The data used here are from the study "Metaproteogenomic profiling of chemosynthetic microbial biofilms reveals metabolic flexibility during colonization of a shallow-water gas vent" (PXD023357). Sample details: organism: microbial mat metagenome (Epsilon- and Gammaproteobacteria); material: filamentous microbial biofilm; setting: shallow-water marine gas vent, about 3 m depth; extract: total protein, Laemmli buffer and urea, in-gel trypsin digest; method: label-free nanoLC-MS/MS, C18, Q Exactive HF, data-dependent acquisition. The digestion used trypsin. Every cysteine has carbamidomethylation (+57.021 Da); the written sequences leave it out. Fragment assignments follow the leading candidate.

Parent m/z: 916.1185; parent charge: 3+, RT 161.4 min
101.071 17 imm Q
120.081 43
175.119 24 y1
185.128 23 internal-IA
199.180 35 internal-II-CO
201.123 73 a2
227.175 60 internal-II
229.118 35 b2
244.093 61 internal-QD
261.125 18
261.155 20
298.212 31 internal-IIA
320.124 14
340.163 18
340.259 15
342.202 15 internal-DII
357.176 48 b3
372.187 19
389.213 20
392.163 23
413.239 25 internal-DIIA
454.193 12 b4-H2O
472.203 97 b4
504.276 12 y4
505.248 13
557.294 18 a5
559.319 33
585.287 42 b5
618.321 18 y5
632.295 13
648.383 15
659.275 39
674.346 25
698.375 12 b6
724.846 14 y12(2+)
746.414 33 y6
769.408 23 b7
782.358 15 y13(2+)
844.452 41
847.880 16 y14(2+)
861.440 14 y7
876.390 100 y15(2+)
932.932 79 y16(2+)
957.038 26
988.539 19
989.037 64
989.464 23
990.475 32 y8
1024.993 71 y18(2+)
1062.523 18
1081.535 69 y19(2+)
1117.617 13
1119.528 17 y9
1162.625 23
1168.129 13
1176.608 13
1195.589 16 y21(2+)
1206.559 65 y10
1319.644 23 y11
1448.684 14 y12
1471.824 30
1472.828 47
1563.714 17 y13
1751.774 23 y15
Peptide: DLQDIIAILGMDELSEEDKNTVER, probability 0.99
Chemical formula: C115H192N30O45S
Mass error: -1.5 ppm
Share of listed intensity explained: 66%
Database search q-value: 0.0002